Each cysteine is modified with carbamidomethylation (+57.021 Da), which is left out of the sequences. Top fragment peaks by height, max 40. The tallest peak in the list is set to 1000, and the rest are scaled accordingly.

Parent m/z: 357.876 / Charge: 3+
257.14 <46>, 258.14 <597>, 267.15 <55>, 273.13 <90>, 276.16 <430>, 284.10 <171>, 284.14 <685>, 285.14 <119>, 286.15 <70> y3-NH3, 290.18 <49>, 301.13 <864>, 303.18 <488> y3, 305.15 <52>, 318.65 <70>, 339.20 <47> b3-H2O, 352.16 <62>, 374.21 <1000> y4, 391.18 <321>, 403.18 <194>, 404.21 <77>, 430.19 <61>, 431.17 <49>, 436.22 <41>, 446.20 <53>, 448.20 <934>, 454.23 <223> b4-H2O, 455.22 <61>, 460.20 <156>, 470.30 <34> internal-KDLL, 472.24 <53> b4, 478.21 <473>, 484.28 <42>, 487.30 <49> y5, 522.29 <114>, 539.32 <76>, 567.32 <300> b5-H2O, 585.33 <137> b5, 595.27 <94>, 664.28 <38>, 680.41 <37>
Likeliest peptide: EVKDLLAAGR [90%]
Modified residues: none
Backbone bonds with an ion: 4 of 9
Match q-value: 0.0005
Likely interfering peptide: YHFFSDEK (3+, m/z 358.16): 276.16 y2; 301.13 b2; 391.18 y3; 448.20 b3; 478.21 y4; 595.27 b4

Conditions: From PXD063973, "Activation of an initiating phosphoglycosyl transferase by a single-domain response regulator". Taxonomy: Myxococcus xanthus DK 1622. Cells grown exponentially in 1% CTT broth; whole-cell SLS lysis, trypsin digest and DIA, or biotin labelling, streptavidin pull-down and on-bead digest with DDA; nanoLC C18, Orbitrap Exploris 480, HCD. The sample: strain: DK1622 background; material: cells. Digestion was done with trypsin. Acquisition: HCD on Orbitrap Exploris 480.